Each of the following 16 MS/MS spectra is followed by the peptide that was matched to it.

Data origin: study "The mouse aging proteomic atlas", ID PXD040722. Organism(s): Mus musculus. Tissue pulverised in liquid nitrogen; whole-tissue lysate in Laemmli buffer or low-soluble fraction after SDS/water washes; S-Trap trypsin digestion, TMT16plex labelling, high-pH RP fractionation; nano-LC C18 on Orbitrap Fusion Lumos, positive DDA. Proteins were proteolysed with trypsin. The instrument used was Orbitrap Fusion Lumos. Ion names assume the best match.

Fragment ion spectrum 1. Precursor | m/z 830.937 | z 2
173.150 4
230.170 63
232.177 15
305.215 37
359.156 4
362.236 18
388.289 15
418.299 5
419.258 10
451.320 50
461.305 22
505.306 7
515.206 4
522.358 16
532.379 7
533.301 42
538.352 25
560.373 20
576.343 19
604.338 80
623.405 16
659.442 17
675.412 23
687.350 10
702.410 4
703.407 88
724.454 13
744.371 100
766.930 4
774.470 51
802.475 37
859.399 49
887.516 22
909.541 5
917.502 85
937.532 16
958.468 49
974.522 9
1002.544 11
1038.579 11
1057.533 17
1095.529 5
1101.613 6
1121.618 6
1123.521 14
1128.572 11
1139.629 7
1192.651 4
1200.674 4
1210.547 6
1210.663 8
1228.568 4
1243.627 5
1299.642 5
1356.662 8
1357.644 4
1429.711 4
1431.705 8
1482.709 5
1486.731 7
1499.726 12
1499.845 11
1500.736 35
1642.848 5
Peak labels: 451.32: y1 +K[+304.2071]; 538.35: y2 +S; 687.35: y3 +C[+45.9877]; 744.37: y4 +G; 859.40: y5 +D; 958.47: y6 +V; 1057.53: y7 +V; 1128.57: y8 +A; 1299.64: y10 +GN; 362.24: b1 +[+304.2071]-G; 419.26: b2 +G; 533.30: b3 +N; 604.34: b4 +A; 703.41: b5 +V; 802.48: b6 +V; 917.50: b7 +D; 974.52: b8 +G; 1123.52: b9 +C[+45.9877]; 1210.55: b10 +S; 505.31: a3; 576.34: a4; 675.41: a5; 1095.53: a9; 305.22: whole tag
Proposed peptides: {"[+304.2071]-GGNAVVDGC[+45.9877]SK[+304.2071]": 0.90}
Protein match: Glutamate--cysteine ligase catalytic subunit (Gclc, P97494)
Residues: 493-503
Taxon: Mus musculus

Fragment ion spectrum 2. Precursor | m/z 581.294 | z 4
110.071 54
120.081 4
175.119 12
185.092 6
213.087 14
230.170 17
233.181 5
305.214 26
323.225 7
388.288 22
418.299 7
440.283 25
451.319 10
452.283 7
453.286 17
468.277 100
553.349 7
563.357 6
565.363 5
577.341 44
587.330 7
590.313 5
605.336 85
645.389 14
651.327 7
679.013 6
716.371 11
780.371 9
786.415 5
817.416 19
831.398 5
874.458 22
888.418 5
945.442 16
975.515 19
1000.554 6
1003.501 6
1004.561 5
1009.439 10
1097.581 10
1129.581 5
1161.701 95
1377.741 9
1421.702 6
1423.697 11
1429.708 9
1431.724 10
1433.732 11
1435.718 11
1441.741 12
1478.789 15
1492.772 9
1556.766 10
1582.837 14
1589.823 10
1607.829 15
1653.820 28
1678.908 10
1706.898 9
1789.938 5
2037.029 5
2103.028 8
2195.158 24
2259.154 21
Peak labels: 175.12: y1 +R; 468.28: b1 +(+304.21)-Y; 605.34: b2 +H; 817.42: b4 +PD; 1478.79: b8; 1607.83: b9 +E; 1706.90: b10 +V; 651.33: y5-CH4SO; 780.37: y6-CH4SO; 1009.44: y9-CH4SO; 1441.74: y10-CH4SO; 1556.77: y11-CH4SO; 1653.82: y12-CH4SO; 587.33: b2-H2O; 1589.82: b9-H2O; 1789.94: b11-CH4SO; 440.28: a1; 577.34: a2; 1678.91: a10; 645.39: int PDK(+304.21); 874.46: int PDK(+304.21)GGD; 110.07: imm. H; 120.08: imm. F; 305.21: whole tag
Proposed peptides: {"(+304.21)-YHPDK(+304.21)GGDEVM(+15.99)FM(+15.99)R": 0.99}
Protein match: Translocation protein SEC63 homolog (Sec63, Q8VHE0)
Residues: 131-144
Taxon: Mus musculus

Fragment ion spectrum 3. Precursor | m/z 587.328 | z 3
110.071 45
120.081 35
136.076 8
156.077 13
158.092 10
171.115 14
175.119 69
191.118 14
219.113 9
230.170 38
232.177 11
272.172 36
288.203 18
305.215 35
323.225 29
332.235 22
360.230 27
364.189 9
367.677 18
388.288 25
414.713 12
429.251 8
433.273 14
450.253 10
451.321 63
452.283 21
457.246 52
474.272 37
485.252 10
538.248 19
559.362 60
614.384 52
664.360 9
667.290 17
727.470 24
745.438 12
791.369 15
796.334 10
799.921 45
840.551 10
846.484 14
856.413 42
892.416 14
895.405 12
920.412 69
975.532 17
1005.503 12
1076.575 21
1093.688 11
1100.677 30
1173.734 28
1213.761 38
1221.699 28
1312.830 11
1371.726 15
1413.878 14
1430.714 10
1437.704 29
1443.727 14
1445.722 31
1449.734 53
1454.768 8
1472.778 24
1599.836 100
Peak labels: 175.12: y1 +R; 288.20: y2 +L; 538.25: y4 +C[+45.9877]T; 667.29: y5 +E; 796.33: y6 +E; 895.41: y7 +V; 664.36: y8^2+ +K[+304.2071]; 433.27: b1 +[+304.2071]-Q; 1093.69: b4 +K[+304.2071]VE; 1371.73: b6 +EC[+45.9877]; 1472.78: b7 +T; 158.09: y1-NH3; 1454.77: b7-H2O; 305.22: whole tag
Proposed peptides: {"[+304.2071]-QK[+304.2071]VEEC[+45.9877]TLR": 0.90}
Protein match: Guanine nucleotide exchange factor VAV2 (Vav2, Q60992)
Residues: 304-312
Taxon: Mus musculus

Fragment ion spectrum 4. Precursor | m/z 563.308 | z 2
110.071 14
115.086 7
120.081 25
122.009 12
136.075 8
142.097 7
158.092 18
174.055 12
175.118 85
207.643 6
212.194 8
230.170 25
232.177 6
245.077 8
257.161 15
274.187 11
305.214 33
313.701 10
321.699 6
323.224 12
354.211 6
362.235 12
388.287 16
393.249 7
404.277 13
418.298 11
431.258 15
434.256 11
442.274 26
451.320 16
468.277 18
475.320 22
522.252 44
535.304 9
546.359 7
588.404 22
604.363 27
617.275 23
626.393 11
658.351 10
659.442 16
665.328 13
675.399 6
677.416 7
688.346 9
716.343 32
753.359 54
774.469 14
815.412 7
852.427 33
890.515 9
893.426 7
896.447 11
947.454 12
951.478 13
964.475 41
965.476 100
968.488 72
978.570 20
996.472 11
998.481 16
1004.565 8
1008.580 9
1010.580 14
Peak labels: 175.12: y1 +R; 274.19: y2 +V; 522.25: y4 +C[+45.9877]V; 362.24: b1 +[+304.2071]-G; 475.32: b2 +L; 604.36: b3 +E; 753.36: b4 +C[+45.9877]; 852.43: b5 +V; 158.09: y1-NH3; 257.16: y2-NH3; 305.21: whole tag
Proposed peptides: {"[+304.2071]-GLEC[+45.9877]VVR": 0.90}
Protein match: Titin (Ttn, A2ASS6)
Residues: 22808-22814
Taxon: Mus musculus

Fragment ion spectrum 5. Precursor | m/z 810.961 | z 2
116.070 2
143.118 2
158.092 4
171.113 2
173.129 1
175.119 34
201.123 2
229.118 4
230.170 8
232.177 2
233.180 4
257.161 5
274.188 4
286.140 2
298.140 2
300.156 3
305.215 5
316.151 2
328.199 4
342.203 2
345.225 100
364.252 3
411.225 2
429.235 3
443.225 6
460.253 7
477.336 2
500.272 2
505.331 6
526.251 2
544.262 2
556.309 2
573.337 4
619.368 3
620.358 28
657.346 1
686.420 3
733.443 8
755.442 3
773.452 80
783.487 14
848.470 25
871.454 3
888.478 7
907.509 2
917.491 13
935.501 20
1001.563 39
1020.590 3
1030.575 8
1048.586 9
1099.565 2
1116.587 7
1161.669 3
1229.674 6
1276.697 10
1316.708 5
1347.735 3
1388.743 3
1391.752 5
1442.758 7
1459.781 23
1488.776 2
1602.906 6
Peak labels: 175.12: y1 +R; 274.19: y2 +V; 345.23: y3 +A; 460.25: y4 +D; 573.34: y5 +I; 686.42: y6 +I; 773.45: y7 +S; 888.48: y8 +D; 1001.56: y9 +L; 1116.59: y10 +D; 1229.67: y11 +L; 505.33: b2 +(+304.21)-SL; 620.36: b3 +D; 733.44: b4 +L; 848.47: b5 +D; 935.50: b6 +S; 1048.59: b7 +I; 1161.67: b8 +I; 1276.70: b9 +D; 1347.74: b10 +A; 158.09: y1-NH3; 257.16: y2-NH3; 328.20: y3-NH3; 443.23: y4-NH3; 556.31: y5-NH3; 755.44: y7-H2O; 871.45: y8-NH3; 1099.57: y10-NH3; 917.49: b6-H2O; 1030.58: b7-H2O; 364.25: a1; 477.34: a2; 907.51: a6; 1020.59: a7; 143.12: int AV-CO; 171.11: int AV; 173.13: int SI-CO; 201.12: int SI; 229.12: int LD; 286.14: int DAV; 298.14: int LDS-H2O; 300.16: int IDA; 316.15: int LDS; 342.20: int LDL; 429.24: int LDSI; 305.22: whole tag
Proposed peptides: {"(+304.21)-SLDLDSIIDAVR": 0.99}
Protein match: Keratin, type II cytoskeletal 1b (Krt77, Q6IFZ6)
Residues: 331-342
Taxon: Mus musculus

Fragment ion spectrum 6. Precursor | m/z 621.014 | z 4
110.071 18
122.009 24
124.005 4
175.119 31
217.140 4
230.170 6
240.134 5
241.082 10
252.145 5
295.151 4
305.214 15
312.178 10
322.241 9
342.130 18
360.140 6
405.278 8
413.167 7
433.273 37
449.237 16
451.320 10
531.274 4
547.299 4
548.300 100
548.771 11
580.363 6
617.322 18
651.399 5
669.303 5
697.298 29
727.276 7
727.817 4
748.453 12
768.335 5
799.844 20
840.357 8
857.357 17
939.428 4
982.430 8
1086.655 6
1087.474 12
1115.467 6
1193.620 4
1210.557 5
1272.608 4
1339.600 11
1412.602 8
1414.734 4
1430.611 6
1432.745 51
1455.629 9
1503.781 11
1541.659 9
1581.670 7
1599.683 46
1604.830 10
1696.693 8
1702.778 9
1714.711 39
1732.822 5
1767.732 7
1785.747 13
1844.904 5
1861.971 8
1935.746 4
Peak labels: 175.12: y1 +R; 312.18: y2 +H; 449.24: y3 +H; 727.28: y5 +C[+45.9877]E; 840.36: y6 +L; 939.43: y7 +V; 1210.56: y9 +DR; 1339.60: y10 +E; 727.82: y11^2+ +D; 1541.66: y12 +S; 799.84: y13^2+ +G; 857.36: y14^2+ +D; 433.27: b1 +[+304.2071]-Q; 548.30: b2 +D; 697.30: b3 +C[+45.9877]; 768.34: b4 +A; 295.15: y2-NH3; 1696.69: y14-NH3; 1767.73: y15-NH3; 531.27: b2-NH3; 405.28: a1; 669.30: a3; 110.07: imm. H; 305.21: whole tag
Proposed peptides: {"[+304.2071]-QDC[+45.9877]ADGSDEDRVLC[+45.9877]EHHR": 0.90}
Protein match: Low-density lipoprotein receptor-related protein 2 (Lrp2, A2ARV4)
Residues: 3578-3595
Taxon: Mus musculus

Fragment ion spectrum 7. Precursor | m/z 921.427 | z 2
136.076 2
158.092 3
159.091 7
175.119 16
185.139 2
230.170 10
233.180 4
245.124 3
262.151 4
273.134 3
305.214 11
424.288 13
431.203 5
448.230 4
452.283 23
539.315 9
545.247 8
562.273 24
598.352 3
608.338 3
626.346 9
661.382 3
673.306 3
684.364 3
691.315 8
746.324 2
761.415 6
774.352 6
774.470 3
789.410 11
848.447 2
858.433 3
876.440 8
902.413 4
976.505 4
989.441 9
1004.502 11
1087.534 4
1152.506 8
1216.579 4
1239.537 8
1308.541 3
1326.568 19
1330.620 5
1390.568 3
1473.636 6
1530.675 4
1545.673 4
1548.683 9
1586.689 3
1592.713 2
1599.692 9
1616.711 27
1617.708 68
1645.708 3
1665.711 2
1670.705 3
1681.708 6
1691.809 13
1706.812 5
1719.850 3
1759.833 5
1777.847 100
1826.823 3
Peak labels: 175.12: y1 +R; 262.15: y2 +S; 448.23: y3 +W; 562.27: y4 +N; 691.32: y5 +E; 1390.57: y11; 452.28: b1 +(+304.21)-F; 539.32: b2 +S; 626.35: b3 +S; 789.41: b4 +Y; 876.44: b5 +S; 1004.50: b6 +Q; 158.09: y1-NH3; 245.12: y2-NH3; 431.20: y3-NH3; 545.25: y4-NH3; 673.31: y5-H2O; 774.35: y6-CH4SO; 902.41: y7-CH4SO; 989.44: y8-CH4SO; 1152.51: y9-CH4SO; 1239.54: y10-CH4SO; 1326.57: y11-CH4SO; 608.34: b3-H2O; 858.43: b5-H2O; 1087.53: b7-CH4SO; 1216.58: b8-CH4SO; 1330.62: b9-CH4SO; 424.29: a1; 598.35: a3; 761.42: a4; 848.45: a5; 976.51: a6; 136.08: imm. Y; 159.09: imm. W; 305.21: whole tag
Proposed peptides: {"(+304.21)-FSSYSQM(+15.99)ENWSR": 0.99}
Protein match: Plakophilin-1 (Pkp1, P97350)
Residues: 118-129
Taxon: Mus musculus

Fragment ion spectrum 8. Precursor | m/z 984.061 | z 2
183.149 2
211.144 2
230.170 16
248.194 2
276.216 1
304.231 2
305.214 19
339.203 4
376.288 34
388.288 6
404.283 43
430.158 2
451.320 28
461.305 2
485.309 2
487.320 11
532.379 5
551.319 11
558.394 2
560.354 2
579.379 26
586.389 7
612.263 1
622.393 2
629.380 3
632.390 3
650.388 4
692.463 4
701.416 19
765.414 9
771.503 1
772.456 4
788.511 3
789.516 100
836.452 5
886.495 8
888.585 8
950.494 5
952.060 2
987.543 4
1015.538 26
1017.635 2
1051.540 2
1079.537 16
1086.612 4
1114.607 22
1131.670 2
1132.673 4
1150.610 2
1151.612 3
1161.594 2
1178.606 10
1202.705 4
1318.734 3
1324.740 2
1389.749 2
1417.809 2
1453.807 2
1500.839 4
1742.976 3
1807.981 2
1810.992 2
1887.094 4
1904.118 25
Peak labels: 451.32: y1 +K(+304.21); 579.38: y2 +Q; 692.46: y3 +I; 789.52: y4 +P; 888.59: y5 +V; 1017.64: y6 +E; 1131.67: y7 +N; 1202.71: y8 +A; 404.28: b1 +(+304.21)-V; 551.32: b2 +M(+15.99); 650.39: b3 +V; 765.41: b4 +D; 836.45: b5 +A; 950.49: b6 +N; 1079.54: b7 +E; 1178.61: b8 +V; 771.50: y4-H2O; 487.32: b2-CH4SO; 586.39: b3-CH4SO; 701.42: b4-CH4SO; 772.46: b5-CH4SO; 886.50: b6-CH4SO; 1015.54: b7-CH4SO; 1114.61: b8-CH4SO; 1324.74: b10-CH4SO; 376.29: a1; 622.39: a3; 1051.54: a7; 1150.61: a8; 952.06: parent-CH4SO^2+; 183.15: int PI-CO; 211.14: int PI; 339.20: int PIQ; 430.16: int DANE; 305.21: whole tag
Proposed peptides: {"(+304.21)-VM(+15.99)VDANEVPIQK(+304.21)": 0.99}
Protein match: Glycine amidinotransferase, mitochondrial (Gatm, Q9D964)
Residues: 370-381
Taxon: Mus musculus

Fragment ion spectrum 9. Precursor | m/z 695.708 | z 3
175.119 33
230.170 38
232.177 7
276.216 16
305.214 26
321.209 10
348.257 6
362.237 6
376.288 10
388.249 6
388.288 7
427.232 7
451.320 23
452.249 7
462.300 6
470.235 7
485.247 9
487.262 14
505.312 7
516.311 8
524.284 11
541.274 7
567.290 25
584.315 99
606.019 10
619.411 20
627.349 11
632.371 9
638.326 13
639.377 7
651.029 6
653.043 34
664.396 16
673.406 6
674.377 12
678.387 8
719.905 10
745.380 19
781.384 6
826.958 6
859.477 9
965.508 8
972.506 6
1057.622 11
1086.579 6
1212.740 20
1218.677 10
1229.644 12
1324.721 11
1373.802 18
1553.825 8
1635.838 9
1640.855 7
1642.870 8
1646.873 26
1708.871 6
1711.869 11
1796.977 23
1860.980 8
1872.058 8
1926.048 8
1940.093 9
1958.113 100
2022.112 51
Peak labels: 175.12: y1 +R; 487.26: y4 +PSQ; 584.32: y5 +P; 452.25: b1 +(+304.21)-M(+15.99); 470.24: y4-NH3; 567.29: y5-NH3; 1212.74: y8-CH4SO; 516.31: b2-CH4SO; 745.38: b4-CH4SO; 1324.72: b6-CH4SO; 674.38: parent-CH4SO^3+; 305.21: whole tag
Proposed peptides: {"(+304.21)-M(+15.99)QNDM(+15.99)K(+304.21)LPPSQR": 0.90}
Protein match: Mitochondrial dicarboxylate carrier (Slc25a10, Q9QZD8)
Residues: 126-137
Taxon: Mus musculus

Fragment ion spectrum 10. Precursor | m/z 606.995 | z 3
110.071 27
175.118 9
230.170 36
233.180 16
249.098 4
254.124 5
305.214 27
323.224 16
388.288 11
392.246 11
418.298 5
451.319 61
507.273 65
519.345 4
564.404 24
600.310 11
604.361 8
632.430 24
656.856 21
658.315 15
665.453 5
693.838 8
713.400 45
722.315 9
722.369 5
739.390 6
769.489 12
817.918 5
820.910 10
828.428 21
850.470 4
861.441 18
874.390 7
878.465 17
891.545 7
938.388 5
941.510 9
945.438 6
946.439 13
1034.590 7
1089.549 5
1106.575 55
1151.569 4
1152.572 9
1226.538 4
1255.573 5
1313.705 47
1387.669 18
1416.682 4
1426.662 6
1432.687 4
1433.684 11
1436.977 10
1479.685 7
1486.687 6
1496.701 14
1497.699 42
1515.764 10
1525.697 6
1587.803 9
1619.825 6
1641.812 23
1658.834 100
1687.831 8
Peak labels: 451.32: y1 +K[+304.2071]; 564.40: y2 +L; 713.40: y3 +C[+45.9877]; 828.43: y4 +D; 941.51: y5 +L; 656.86: y8^2+ +TNR; 392.25: b1 +[+304.2071]-S; 507.27: b2 +D; 722.37: b4 +TN; 878.47: b5 +R; 1106.58: b7 +LD; 1255.57: b8 +C[+45.9877]; 861.44: b5-NH3; 1089.55: b7-NH3; 850.47: a5; 305.21: whole tag
Proposed peptides: {"[+304.2071]-SDTNRLDC[+45.9877]LK[+304.2071]": 0.90}

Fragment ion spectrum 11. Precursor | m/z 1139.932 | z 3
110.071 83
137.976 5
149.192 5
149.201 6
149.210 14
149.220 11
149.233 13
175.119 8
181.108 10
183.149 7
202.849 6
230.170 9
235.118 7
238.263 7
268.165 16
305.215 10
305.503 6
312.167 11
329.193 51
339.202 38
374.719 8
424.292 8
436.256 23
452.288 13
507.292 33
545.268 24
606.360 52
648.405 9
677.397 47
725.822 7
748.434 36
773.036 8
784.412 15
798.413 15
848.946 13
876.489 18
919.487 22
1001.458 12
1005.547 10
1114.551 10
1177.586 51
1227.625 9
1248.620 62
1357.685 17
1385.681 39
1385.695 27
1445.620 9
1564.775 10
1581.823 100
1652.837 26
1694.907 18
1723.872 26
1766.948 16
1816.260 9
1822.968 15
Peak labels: 175.12: y1 +R; 329.19: y3 +PG; 545.27: y5 +SE; 1001.46: y9; 1114.55: y10 +I; 1227.63: y11 +L; 1385.70: y13 +GT; 1581.82: y15 +PV; 1694.91: y16 +L; 1822.97: y18 +GA; 436.26: b1 +(+304.21)-M; 507.29: b2 +A; 606.36: b3 +V; 677.40: b4 +A; 748.43: b5 +A; 876.49: b6 +Q; 1177.59: b9 +EGD; 1248.62: b10 +A; 1385.68: b11 +H; 798.41: b13^2+ +PL; 1652.84: b14 +G; 1723.87: b15 +A; 312.17: y3-NH3; 1357.69: a11; 235.12: int HP; 268.17: int PLG; 339.20: int PLGA; 452.29: int PLGAL; 110.07: imm. H; 305.22: whole tag
Proposed peptides: {"(+304.21)-MAVAAQEGDAHPLGALPVGTLINNVESEPGR": 0.99}
Protein match: Large ribosomal subunit protein uL2m (Mrpl2, Q9D773)
Residues: 173-203
Taxon: Mus musculus

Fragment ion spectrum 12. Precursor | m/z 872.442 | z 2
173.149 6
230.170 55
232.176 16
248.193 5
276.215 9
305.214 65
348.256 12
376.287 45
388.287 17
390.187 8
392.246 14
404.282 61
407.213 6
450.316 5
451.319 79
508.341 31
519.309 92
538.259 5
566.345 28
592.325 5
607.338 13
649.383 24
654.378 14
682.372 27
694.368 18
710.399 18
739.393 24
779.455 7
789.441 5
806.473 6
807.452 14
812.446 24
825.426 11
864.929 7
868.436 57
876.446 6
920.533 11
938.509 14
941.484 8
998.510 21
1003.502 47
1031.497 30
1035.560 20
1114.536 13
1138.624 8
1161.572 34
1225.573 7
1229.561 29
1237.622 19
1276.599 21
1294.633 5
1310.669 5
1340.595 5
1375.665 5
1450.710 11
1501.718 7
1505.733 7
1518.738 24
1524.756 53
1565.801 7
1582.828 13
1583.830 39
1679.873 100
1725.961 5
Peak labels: 451.32: y1 +K(+304.21); 566.35: y2 +D; 876.45: y4 +YM(+15.99); 1225.57: y7 +YGE; 1340.60: y8 +D; 404.28: b1 +(+304.21)-V; 519.31: b2 +D; 682.37: b3 +Y; 739.39: b4 +G; 868.44: b5 +E; 1031.50: b6 +Y; 649.38: y3-CH4SO; 812.45: y4-CH4SO; 941.48: y5-CH4SO; 998.51: y6-CH4SO; 1161.57: y7-CH4SO; 1276.60: y8-CH4SO; 1114.54: b7-CH4SO; 1229.56: b8-CH4SO; 376.29: a1; 654.38: a3; 1003.50: a6; 305.21: whole tag
Proposed peptides: {"(+304.21)-VDYGEYM(+15.99)DK(+304.21)": 0.99}
Protein match: Single-stranded DNA-binding protein, mitochondrial (Ssbp1, Q9CYR0)
Residues: 114-122
Taxon: Mus musculus

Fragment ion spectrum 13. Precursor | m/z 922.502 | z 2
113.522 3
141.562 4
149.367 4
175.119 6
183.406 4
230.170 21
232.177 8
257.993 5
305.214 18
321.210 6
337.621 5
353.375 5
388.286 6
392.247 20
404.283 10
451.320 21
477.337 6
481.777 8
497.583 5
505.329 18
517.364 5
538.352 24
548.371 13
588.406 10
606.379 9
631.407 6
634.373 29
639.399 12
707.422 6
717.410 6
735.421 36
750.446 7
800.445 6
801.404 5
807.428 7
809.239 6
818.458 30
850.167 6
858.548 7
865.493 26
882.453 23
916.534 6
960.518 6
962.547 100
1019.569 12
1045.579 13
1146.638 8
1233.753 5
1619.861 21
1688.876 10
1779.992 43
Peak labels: 451.32: y1 +K(+304.21); 538.35: y2 +S; 639.40: y3 +T; 865.49: y5 +PE; 962.55: y6 +P; 481.78: y6^2+; 392.25: b1 +(+304.21)-S; 505.33: b2 +L; 634.37: b3 +E; 735.42: b4 +T; 882.45: b5 +M(+15.99); 1045.58: y7-CH4SO; 1146.64: y8-CH4SO; 717.41: b4-H2O; 818.46: b5-CH4SO; 477.34: a2; 606.38: a3; 707.42: a4; 305.21: whole tag
Proposed peptides: {"(+304.21)-SLETM(+15.99)PPETSK(+304.21)": 0.99}
Protein match: Protein SON (Son, Q9QX47)
Residues: 274-284
Taxon: Mus musculus

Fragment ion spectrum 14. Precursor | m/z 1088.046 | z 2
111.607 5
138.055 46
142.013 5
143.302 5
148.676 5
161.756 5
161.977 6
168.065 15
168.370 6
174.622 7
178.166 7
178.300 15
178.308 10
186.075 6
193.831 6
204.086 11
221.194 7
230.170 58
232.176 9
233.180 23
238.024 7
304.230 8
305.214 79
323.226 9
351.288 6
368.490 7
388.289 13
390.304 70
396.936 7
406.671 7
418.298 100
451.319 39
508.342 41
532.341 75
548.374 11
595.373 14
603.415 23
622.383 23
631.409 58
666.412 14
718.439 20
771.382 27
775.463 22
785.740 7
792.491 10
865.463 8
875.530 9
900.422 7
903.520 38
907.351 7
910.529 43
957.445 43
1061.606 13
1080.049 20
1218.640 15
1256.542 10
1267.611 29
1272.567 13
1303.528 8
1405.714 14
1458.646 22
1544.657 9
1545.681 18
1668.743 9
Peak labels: 451.32: y1 +K[+304.2071]; 508.34: y2 +G; 622.38: y3 +N; 771.38: y4 +C[+45.9877]; 900.42: y5 +E; 957.45: y6 +G; 1272.57: y8 +WE; 418.30: b1 +[+304.2071]-I; 532.34: b2 +N; 631.41: b3 +V; 718.44: b4 +S; 775.46: b5 +G; 903.52: b6 +Q; 1218.64: b8 +WE; 390.30: a1; 603.42: a3; 875.53: a6; 305.21: whole tag
Proposed peptides: {"[+304.2071]-INVSGQWEGEC[+45.9877]NGK[+304.2071]": 0.90}
Protein match: Adapter molecule crk (Crk, Q64010)
Residues: 269-282
Taxon: Mus musculus

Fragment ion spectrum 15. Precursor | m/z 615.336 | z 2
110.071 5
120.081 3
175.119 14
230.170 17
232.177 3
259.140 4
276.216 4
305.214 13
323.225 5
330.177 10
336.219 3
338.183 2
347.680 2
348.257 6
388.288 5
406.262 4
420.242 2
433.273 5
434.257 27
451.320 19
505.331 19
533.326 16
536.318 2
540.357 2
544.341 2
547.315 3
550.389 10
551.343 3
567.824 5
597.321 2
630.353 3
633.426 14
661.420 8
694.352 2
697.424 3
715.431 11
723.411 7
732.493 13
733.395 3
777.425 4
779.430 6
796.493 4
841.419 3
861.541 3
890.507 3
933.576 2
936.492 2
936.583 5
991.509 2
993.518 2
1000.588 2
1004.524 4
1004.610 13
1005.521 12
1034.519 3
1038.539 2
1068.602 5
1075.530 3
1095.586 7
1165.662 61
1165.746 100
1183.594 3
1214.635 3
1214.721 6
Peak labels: 175.12: y1 +R; 536.32: y4 +FLT; 433.27: b1 +(+304.21)-Q; 547.32: b3 +GG; 694.35: b4 +M(+15.99); 841.42: b5 +F; 259.14: y2-NH3; 733.40: y7-CH4SO; 630.35: b4-CH4SO; 777.43: b5-CH4SO; 890.51: b6-CH4SO; 936.49: b6-H2O; 120.08: imm. F; 305.21: whole tag
Proposed peptides: {"(+304.21)-QGGM(+15.99)FLTR": 0.90}
Protein match: Heat shock 70 kDa protein 13 (Hspa13, Q8BM72)
Residues: 239-246
Taxon: Mus musculus

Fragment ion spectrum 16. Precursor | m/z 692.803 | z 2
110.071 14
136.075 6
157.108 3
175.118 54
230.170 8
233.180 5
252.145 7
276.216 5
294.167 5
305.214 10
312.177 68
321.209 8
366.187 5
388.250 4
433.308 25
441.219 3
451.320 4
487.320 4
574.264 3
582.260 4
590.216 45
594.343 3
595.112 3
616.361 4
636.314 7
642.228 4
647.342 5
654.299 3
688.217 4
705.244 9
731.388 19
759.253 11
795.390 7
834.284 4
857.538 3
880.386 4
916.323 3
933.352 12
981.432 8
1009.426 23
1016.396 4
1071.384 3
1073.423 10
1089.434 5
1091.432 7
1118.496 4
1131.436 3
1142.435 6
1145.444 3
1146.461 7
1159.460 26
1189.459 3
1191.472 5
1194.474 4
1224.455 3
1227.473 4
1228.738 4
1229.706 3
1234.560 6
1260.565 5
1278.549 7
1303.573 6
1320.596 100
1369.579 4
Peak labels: 175.12: y1 +R; 312.18: y2 +H; 441.22: y3 +E; 590.22: y4 +C[+45.9877]; 705.24: y5 +D; 834.28: y6 +E; 933.35: y7 +V; 795.39: b4; 1073.42: b6 +C[+45.9877]E; 157.11: y1-H2O; 294.17: y2-H2O; 688.22: y5-NH3; 916.32: y7-NH3; 487.32: b2-CH4SO; 616.36: b3-CH4SO; 731.39: b4-CH4SO; 880.39: b5-CH4SO; 1009.43: b6-CH4SO; 110.07: imm. H; 305.21: whole tag
Proposed peptides: {"[+304.2071]-M[+15.9949]VEDC[+45.9877]EHR": 0.90}
Protein match: Golgi apparatus protein 1 (Glg1, Q61543)
Residues: 534-541
Taxon: Mus musculus